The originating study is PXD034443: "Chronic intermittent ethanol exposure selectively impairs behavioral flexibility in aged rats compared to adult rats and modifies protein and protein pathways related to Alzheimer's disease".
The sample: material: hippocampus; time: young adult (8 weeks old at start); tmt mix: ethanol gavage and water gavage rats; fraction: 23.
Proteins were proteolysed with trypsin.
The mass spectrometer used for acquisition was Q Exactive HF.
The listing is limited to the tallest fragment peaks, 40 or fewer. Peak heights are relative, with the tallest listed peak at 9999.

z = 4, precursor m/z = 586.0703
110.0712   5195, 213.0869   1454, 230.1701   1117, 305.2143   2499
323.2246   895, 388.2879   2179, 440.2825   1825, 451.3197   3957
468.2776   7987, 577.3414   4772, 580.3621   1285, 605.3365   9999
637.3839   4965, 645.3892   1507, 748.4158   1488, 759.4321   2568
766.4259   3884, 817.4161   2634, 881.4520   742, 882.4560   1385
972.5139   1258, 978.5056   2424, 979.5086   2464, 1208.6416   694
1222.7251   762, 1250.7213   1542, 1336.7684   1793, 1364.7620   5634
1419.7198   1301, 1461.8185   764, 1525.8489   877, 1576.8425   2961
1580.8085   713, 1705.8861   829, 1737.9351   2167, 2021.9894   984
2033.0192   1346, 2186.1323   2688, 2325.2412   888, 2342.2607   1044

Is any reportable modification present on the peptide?
Yes, the peptide carries a TMTpro tag on the N-terminus, a TMTpro tag on K5 and a TMTpro tag on K12.

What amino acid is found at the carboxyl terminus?
Lysine, written K.

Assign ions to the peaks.
451.32  y1 +K(tmtpro)
580.36  y2 +E
637.38  y3 +G
766.43  y4 +E
881.45  y5 +D
978.51  y6 +P
468.28  b1 +(tmtpro)-Y
605.34  b2 +H
817.42  b4 +PD
748.42  y4-H2O
440.28  a1
577.34  a2
213.09  internal PD
645.39  internal PDK(tmtpro)
759.43  internal PDK(tmtpro)N
110.07  H immonium
305.21  intact tag
979.51  y6+i

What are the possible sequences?
(tmtpro)-YHPDK(tmtpro)NPDEGEK(tmtpro)
ID confidence: almost certain

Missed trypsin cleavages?
Uncut after K5; total 1.

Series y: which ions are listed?
y1, y2, y3, y4, y5 and y6.